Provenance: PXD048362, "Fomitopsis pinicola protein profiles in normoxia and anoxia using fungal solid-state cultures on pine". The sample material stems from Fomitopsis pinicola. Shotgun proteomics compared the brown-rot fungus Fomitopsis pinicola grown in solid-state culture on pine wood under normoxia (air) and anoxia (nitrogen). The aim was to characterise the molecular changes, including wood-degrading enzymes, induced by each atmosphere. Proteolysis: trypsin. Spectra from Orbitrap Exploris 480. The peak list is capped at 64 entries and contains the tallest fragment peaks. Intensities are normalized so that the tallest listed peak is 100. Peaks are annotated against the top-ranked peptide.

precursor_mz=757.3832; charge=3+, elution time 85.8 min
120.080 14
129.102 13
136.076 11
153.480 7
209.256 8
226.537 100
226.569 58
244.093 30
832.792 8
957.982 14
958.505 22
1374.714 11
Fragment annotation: 958.505 = y9+ | 1374.714 = y13+ | 244.093 = b3+ +DAG
Peptide call: DAGIPIDDVSDITKAPEMLGGR
Reliability: 60%
Also possible: another sequence or form (confidence 40%)
Precursor neutral mass: 2269.128 Da